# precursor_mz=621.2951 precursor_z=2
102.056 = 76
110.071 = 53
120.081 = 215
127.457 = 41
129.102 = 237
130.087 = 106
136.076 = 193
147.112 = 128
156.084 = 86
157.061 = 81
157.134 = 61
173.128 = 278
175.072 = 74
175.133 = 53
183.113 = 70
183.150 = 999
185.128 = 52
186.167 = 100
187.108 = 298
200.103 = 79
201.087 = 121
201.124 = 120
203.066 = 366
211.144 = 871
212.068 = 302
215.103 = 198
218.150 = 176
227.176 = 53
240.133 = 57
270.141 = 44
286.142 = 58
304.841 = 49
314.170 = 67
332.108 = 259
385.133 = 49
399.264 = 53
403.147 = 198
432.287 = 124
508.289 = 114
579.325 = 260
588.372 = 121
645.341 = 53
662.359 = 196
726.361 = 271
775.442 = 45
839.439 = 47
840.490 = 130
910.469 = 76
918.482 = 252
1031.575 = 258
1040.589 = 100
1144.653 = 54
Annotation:
y_4	508.289
y_5 +A	579.325
y_6 +M(+15.99)	726.361
y_7 +I	839.439
b_2 +SD	203.066
b_3 +E	332.108
b_4 +A	403.147
y_6-CH4SO	662.359
y_7-CH4SO	775.442
b_4-H2O	385.133
a_2	175.072
int. EAI	314.170
imm(E)	102.056
imm(F)	120.081
Candidates, best first:
* SDEAIM(+15.99)ASFVR - 99%
Modifications: oxidation on M6
Molecular formula: C52H84N14O19S
Precursor error: -0.1 ppm
Protein: Surfactin synthase subunit 1 (srfAA, P27206)
Observed mass: 1240.576 Da

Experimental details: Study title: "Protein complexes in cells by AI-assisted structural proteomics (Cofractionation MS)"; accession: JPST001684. Sampled organism(s): Bacillus subtilis subsp. subtilis str. 168. The sample: strain: 168. Enzyme used for proteolysis: trypsin. The measurements were made on Q Exactive.